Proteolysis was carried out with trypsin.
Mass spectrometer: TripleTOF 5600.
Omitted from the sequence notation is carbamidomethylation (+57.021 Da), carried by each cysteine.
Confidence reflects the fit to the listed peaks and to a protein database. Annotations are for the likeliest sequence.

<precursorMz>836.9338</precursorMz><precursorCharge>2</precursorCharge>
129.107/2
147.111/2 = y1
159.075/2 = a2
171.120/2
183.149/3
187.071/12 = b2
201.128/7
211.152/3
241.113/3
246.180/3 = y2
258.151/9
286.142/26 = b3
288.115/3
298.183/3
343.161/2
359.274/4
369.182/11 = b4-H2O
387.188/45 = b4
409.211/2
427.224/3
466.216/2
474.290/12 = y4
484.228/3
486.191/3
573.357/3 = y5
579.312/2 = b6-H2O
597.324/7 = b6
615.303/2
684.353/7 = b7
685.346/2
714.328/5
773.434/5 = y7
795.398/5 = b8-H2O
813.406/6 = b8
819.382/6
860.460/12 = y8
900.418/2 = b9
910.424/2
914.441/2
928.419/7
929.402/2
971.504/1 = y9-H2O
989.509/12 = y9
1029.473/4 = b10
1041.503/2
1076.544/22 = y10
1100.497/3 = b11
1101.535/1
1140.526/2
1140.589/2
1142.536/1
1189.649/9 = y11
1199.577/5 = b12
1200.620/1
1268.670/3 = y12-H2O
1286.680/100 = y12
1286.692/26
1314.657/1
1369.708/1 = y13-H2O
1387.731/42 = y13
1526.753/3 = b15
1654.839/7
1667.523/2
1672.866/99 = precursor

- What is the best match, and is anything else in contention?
  DAVTPLSESEAVDLVK 99%

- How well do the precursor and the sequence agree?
  m/z calculated: 836.9356. Resulting error: -2.2 ppm.